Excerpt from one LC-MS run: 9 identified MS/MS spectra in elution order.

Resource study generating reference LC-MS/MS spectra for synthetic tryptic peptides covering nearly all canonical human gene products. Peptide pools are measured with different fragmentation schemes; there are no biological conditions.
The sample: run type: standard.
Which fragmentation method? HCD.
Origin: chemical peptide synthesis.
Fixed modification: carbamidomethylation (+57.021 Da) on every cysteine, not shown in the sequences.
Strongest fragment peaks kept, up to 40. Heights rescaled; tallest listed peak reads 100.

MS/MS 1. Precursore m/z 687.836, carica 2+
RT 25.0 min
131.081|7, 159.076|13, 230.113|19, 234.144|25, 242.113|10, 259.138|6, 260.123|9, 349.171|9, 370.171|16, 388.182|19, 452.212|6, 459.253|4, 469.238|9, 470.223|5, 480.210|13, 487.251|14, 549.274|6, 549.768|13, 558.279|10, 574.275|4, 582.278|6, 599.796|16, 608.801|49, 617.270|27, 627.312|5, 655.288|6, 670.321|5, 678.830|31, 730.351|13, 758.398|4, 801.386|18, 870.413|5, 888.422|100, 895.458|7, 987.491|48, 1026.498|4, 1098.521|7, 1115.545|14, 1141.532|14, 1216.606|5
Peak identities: 234.144 -> y2 +SK | 349.171 -> y3 +D | 480.210 -> y4 +M | 617.270 -> y5 +H | 730.351 -> y6 +I | 801.386 -> y7 +A | 888.422 -> y8 +S | 987.491 -> y9 +V | 1115.545 -> y10 +Q | 558.279 -> y10++ | 1216.606 -> y11 +T | 608.801 -> y11++ | 159.076 -> b2 +SA | 260.123 -> b3 +T | 388.182 -> b4 +Q | 487.251 -> b5 +V | 574.275 -> b6 +S | 758.398 -> b8 +AI | 895.458 -> b9 +H | 1026.498 -> b10 +M | 1141.532 -> b11 +D | 870.413 -> y8-H2O | 1098.521 -> y10-NH3 | 549.274 -> y10-H2O++ | 549.768 -> y10-NH3++ | 599.796 -> y11-H2O++ | 242.113 -> b3-H2O | 370.171 -> b4-H2O | 469.238 -> b5-H2O | 470.223 -> b5-NH3 | 627.312 -> b7-H2O | 131.081 -> a2 | 459.253 -> a5 | 678.830 -> prec-H2O++ | 230.113 -> int TQ
Peptide call: SATQVSAIHMDSK, near certain, 99%

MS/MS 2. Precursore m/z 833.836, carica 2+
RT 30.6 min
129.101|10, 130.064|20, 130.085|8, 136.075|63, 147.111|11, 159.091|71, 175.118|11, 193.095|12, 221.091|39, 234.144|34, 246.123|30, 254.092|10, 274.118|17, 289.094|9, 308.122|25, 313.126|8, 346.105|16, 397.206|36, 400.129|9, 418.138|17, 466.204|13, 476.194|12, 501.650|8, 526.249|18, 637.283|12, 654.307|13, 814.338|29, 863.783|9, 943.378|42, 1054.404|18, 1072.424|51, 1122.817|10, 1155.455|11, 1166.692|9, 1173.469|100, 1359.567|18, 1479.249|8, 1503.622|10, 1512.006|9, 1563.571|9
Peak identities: 147.111 -> y1 +K | 234.144 -> y2 +S | 397.206 -> y3 +Y | 526.249 -> y4 +E | 654.307 -> y5 +Q | 814.338 -> y6 +C | 943.378 -> y7 +E | 1072.424 -> y8 +E | 1173.469 -> y9 +T | 221.091 -> b2 +YG | 308.122 -> b3 +S | 129.101 -> y1-H2O | 130.085 -> y1-NH3 | 637.283 -> y5-NH3 | 1054.404 -> y8-H2O | 1155.455 -> y9-H2O | 476.194 -> b4-H2O | 193.095 -> a2 | 246.123 -> int SW-CO | 274.118 -> int SW | 289.094 -> int CQ | 400.129 -> int ECQ-H2O | 418.138 -> int ECQ | 136.075 -> Imm-Y | 159.091 -> Imm-W
Peptide call: YGSWTEECQEYSK, near certain, 99%

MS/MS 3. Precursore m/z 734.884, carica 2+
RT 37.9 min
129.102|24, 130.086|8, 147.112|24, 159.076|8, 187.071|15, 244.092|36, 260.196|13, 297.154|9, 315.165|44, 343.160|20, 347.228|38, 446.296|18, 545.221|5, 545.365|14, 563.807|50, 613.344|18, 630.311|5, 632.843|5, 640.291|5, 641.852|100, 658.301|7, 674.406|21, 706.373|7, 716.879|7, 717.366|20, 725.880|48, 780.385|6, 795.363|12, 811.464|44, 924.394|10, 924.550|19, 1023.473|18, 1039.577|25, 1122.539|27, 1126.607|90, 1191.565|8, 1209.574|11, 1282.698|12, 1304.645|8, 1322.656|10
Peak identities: 147.112 -> y1 +K | 260.196 -> y2 +L | 347.228 -> y3 +S | 446.296 -> y4 +V | 545.365 -> y5 +V | 674.406 -> y6 +E | 811.464 -> y7 +H | 924.550 -> y8 +L | 1039.577 -> y9 +D | 1126.607 -> y10 +S | 563.807 -> y10++ | 613.344 -> y11++ +V | 1282.698 -> y12 +G | 641.852 -> y12++ | 706.373 -> y13++ +E | 187.071 -> b2 +GE | 244.092 -> b3 +G | 343.160 -> b4 +V | 545.221 -> b6 +SD | 658.301 -> b7 +L | 795.363 -> b8 +H | 1023.473 -> b10 +EV | 1122.539 -> b11 +V | 1209.574 -> b12 +S | 1322.656 -> b13 +L | 129.102 -> y1-H2O | 130.086 -> y1-NH3 | 632.843 -> y12-H2O++ | 640.291 -> b7-H2O | 1191.565 -> b12-H2O | 1304.645 -> b13-H2O | 159.076 -> a2 | 315.165 -> a4 | 630.311 -> a7 | 725.880 -> prec-H2O++
Peptide call: GEGVSDLHEVVSLK, near certain, 99%

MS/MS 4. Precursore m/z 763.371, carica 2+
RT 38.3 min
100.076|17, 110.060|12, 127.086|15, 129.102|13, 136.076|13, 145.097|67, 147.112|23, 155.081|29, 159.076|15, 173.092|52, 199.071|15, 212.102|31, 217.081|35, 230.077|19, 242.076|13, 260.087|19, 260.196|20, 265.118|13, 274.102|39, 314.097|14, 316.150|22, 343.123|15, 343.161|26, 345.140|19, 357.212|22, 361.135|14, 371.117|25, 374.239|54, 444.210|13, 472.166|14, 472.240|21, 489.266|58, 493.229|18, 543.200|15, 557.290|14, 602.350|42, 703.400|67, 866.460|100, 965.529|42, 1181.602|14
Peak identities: 147.112 -> y1 +K | 260.196 -> y2 +L | 374.239 -> y3 +N | 489.266 -> y4 +D | 602.350 -> y5 +L | 703.400 -> y6 +T | 866.460 -> y7 +Y | 965.529 -> y8 +V | 1181.602 -> y10 +SE | 173.092 -> b2 +AT | 345.140 -> b4 +GD | 129.102 -> y1-H2O | 357.212 -> y3-NH3 | 472.240 -> y4-NH3 | 155.081 -> b2-H2O | 212.102 -> b3-H2O | 543.200 -> b6-H2O | 145.097 -> a2 | 159.076 -> int TG | 199.071 -> int SE-H2O | 217.081 -> int SE | 230.077 -> int DN | 242.076 -> int GDS-H2O | 260.087 -> int GDS | 265.118 -> int YT | 274.102 -> int TGD | 316.150 -> int SEV | 343.161 -> int LDN | 361.135 -> int TGDS | 444.210 -> int TLDN | 493.229 -> int EVYT | 136.076 -> Imm-Y
Peptide call: ATGDSEVYTLDNLK, near certain, 99%

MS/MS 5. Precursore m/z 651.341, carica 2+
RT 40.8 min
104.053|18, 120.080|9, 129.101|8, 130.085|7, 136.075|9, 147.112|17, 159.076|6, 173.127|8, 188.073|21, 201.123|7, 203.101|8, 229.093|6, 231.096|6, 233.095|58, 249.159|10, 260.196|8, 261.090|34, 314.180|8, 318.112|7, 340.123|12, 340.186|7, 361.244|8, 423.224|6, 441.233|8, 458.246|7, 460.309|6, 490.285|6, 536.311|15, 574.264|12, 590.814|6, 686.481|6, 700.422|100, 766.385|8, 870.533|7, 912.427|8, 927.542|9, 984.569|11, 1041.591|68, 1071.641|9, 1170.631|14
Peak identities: 147.112 -> y1 +K | 260.196 -> y2 +L | 361.244 -> y3 +T | 490.285 -> y4 +E | 700.422 -> y6 +PL | 870.533 -> y8 +GI | 927.542 -> y9 +G | 984.569 -> y10 +G | 1041.591 -> y11 +G | 1170.631 -> y12 +E | 261.090 -> b2 +ME | 318.112 -> b3 +G | 129.101 -> y1-H2O | 130.085 -> y1-NH3 | 233.095 -> a2 | 203.101 -> int ET-CO | 229.093 -> int GGGG | 231.096 -> int ET | 340.186 -> int PLE | 441.233 -> int PLET | 104.053 -> Imm-M
Peptide call: MEGGGGIPLETLK, near certain, 99%

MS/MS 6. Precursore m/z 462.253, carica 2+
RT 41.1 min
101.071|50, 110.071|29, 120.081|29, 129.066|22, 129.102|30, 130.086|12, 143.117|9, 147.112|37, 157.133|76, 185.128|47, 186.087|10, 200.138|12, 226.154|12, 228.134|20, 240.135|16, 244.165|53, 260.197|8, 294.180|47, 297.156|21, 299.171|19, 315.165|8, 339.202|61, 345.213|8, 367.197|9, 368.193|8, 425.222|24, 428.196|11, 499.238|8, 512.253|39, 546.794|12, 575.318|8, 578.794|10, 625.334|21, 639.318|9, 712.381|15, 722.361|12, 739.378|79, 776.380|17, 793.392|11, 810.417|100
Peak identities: 147.112 -> y1 +K | 294.180 -> y2 +F | 425.222 -> y3 +M | 512.253 -> y4 +S | 625.334 -> y5 +L | 739.378 -> y6 +N | 810.417 -> y7 +A | 185.128 -> b2 +IA | 299.171 -> b3 +N | 129.102 -> y1-H2O | 130.086 -> y1-NH3 | 793.392 -> y7-NH3 | 157.133 -> a2 | 186.087 -> int AN | 200.138 -> int NL-CO | 228.134 -> int NL | 297.156 -> int NLS-H2O | 315.165 -> int NLS | 120.081 -> Imm-F
Peptide call: IANLSMFK, near certain, 99%

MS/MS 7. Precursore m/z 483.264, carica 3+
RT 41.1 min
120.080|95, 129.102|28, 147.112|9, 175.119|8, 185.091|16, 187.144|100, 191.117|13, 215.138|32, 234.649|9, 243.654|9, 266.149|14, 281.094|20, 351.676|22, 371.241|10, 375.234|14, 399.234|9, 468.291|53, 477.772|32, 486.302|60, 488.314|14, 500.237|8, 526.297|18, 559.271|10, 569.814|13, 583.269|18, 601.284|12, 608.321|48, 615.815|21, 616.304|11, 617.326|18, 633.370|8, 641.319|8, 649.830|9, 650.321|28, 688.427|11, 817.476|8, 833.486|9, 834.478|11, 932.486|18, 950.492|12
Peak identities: 175.119 -> y1 +R | 486.302 -> y4 +PTL | 243.654 -> y4++ | 633.370 -> y5 +F | 950.492 -> y8 +SET | 617.326 -> y11++ +PSV | 215.138 -> b2 +TL | 371.241 -> y3-H2O | 468.291 -> y4-H2O | 234.649 -> y4-H2O++ | 932.486 -> y8-H2O | 608.321 -> y11-H2O++ | 187.144 -> a2 | 185.091 -> int PS | 500.237 -> int PSVSE | 601.284 -> int PSVSET | 120.080 -> Imm-F
Peptide call: TLPSVSETFPTLR, very likely, 90%

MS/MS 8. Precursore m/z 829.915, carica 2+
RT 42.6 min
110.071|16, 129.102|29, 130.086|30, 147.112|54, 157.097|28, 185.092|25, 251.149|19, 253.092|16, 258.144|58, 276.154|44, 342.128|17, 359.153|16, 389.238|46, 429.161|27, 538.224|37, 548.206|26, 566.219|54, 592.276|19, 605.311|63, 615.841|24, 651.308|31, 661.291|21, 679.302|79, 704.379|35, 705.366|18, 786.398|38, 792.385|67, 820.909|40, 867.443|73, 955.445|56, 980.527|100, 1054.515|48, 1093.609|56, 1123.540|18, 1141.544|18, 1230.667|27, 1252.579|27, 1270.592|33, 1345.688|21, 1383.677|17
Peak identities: 147.112 -> y1 +K | 276.154 -> y2 +E | 389.238 -> y3 +L | 605.311 -> y5 +SE | 704.379 -> y6 +V | 867.443 -> y7 +Y | 980.527 -> y8 +L | 1093.609 -> y9 +L | 1230.667 -> y10 +H | 615.841 -> y10++ | 1345.688 -> y11 +D | 786.398 -> y13++ +PE | 185.092 -> b2 +SP | 429.161 -> b4 +ED | 566.219 -> b5 +H | 679.302 -> b6 +L | 792.385 -> b7 +L | 955.445 -> b8 +Y | 1054.515 -> b9 +V | 1141.544 -> b10 +S | 1270.592 -> b11 +E | 1383.677 -> b12 +L | 129.102 -> y1-H2O | 130.086 -> y1-NH3 | 258.144 -> y2-H2O | 548.206 -> b5-H2O | 661.291 -> b6-H2O | 1123.540 -> b10-H2O | 1252.579 -> b11-H2O | 157.097 -> a2 | 538.224 -> a5 | 651.308 -> a6 | 820.909 -> prec-H2O++ | 251.149 -> int HL | 253.092 -> int DH | 342.128 -> int PED | 110.071 -> Imm-H
Peptide call: SPEDHLLYVSELEK, near certain, 99%

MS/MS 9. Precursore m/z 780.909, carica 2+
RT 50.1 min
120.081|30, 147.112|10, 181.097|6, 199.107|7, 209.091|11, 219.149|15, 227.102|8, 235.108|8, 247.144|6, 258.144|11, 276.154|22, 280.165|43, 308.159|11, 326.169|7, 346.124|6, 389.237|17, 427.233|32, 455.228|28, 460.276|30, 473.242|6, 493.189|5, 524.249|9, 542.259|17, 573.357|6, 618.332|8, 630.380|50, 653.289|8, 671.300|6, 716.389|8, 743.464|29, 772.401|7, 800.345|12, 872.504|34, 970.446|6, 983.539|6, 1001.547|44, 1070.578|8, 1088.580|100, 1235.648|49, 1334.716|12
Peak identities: 147.112 -> y1 +K | 276.154 -> y2 +E | 389.237 -> y3 +I | 460.276 -> y4 +A | 573.357 -> y5 +L | 630.380 -> y6 +G | 743.464 -> y7 +L | 872.504 -> y8 +E | 1001.547 -> y9 +E | 1088.580 -> y10 +S | 1235.648 -> y11 +F | 618.332 -> y11++ | 1334.716 -> y12 +V | 716.389 -> y13++ +P | 227.102 -> b2 +EP | 326.169 -> b3 +V | 473.242 -> b4 +F | 258.144 -> y2-H2O | 983.539 -> y9-H2O | 1070.578 -> y10-H2O | 209.091 -> b2-H2O | 308.159 -> b3-H2O | 455.228 -> b4-H2O | 542.259 -> b5-H2O | 671.300 -> b6-H2O | 800.345 -> b7-H2O | 970.446 -> b9-H2O | 199.107 -> a2 | 772.401 -> prec-NH3++ | 219.149 -> int VF-CO | 235.108 -> int FS | 247.144 -> int VF | 346.124 -> int SEE | 493.189 -> int FSEE | 120.081 -> Imm-F
Peptide call: EPVFSEELGLAIEK, near certain, 99%